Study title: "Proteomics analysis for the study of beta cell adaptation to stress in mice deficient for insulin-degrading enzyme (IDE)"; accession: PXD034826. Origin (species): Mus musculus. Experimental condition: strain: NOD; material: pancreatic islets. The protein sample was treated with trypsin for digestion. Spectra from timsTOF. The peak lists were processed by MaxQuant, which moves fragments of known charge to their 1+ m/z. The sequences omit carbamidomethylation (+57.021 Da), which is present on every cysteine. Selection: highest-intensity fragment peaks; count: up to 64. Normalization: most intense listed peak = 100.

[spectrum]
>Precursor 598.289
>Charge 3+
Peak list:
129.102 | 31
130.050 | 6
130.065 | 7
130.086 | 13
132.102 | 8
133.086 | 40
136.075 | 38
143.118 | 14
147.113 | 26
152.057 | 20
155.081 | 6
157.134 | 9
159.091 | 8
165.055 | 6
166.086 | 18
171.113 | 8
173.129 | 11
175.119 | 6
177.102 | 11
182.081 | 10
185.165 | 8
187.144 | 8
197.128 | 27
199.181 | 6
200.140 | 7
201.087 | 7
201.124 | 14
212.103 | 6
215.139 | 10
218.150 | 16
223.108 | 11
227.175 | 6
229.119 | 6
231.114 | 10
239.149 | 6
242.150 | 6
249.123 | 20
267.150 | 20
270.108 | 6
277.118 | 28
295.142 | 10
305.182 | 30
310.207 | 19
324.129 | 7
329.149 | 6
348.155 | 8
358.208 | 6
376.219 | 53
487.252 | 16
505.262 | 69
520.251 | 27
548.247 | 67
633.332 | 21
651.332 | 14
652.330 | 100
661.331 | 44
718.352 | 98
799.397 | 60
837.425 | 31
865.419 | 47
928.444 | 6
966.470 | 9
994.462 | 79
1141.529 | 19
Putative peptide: [Gln->pyro-Glu]-QLADHLGFEFFEASAK (very high)
Molecular formula: C84H117N19O25
Calculated monoisotopic mass: 1791.8468 Da
Matched intensity: 76%
Bond coverage: 11 of 15
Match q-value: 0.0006
Protein: Ras-related protein Rab-3A (Rab3a, P63011)
Observed mass: 1791.845 Da
Residues the ladder does not order: Q1-H5
Interpreted peaks: 652.330 = y6 | 718.352 = b7 | 994.462 = b9 | 505.262 = y5 | 548.247 = b5 | 799.397 = y7 | 376.219 = y4 | 865.419 = b8 | 661.331 = b6 | 129.102 = y1-H2O | 837.425 = a8 | 305.182 = y3 | 277.118 = int. FE | 197.128 = a2 | 520.251 = a5 | 147.113 = y1 | 633.332 = a6 | 249.123 = int. FE-CO | 267.150 = int. FF-CO | 1141.529 = b10 | 218.150 = y2 | 487.252 = y5-H2O | 201.124 = y2-NH3 | 143.118 = int. LG-CO | 130.086 = y1-NH3 | 295.142 = int. FF | 966.470 = a9 | 348.155 = int. FEA | 171.113 = int. LG | 200.140 = y2-H2O | 201.087 = int. EA | 324.129 = int. ADH | 928.444 = y8 | 358.208 = y4-H2O